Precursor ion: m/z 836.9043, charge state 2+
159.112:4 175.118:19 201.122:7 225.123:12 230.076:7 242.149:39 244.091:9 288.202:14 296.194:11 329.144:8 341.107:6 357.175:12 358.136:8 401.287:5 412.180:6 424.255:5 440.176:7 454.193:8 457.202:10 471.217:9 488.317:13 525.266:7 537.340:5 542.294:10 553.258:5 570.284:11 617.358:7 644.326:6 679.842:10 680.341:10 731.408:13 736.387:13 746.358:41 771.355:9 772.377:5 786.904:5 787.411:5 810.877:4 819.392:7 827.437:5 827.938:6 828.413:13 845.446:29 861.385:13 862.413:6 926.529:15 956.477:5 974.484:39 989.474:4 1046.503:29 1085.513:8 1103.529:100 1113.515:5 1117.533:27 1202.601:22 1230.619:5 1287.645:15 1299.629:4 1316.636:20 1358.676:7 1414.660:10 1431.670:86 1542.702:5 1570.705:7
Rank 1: IQDNVEENNESILR
ID confidence: confident, 99%
Mods: none
Formula: C68H113N21O28
Share of listed intensity explained: 63%
Order taken from the database: I1-Q2
Peak identities:
175.12	y1
288.20	y2
401.29	y3
488.32	y4
617.36	y5
731.41	y6
845.45	y7
974.48	y8
1103.53	y9
1202.60	y10
1316.64	y11
1431.67	y12
242.15	b2
357.18	b3
471.22	b4
570.28	b5
827.44	y7-18
956.48	y8-18
1085.51	y9-18
1299.63	y11-17
1542.70	y13-17
771.36	y13-18^2
225.12	b2-17
454.19	b4-17
553.26	b5-17
542.29	a5
230.08	int DN
244.09	int QD
329.14	int DNV
358.14	int QDN
457.20	int QDNV
Likely interfering peptide: VTIAGLAGKDPVQC(cam)SR (2+, m/z 836.44): b2 201.12, y6 746.36, y7 861.39, b10 926.53, y8 989.47, y9 1046.50, y10 1117.53, y11 1230.62, y12 1287.65, y13 1358.68

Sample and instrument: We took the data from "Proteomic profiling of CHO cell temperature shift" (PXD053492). The specimen is from Cricetulus griseus. Conditions of this sample: strain: CHO-K1 (monoclonal antibody producing); material: cells; medium: SFM-II; treatment: temperature shift to 31 °C. Peptides were produced with trypsin as the protease. The instrument was Orbitrap Eclipse, and the fragmentation method was HCD.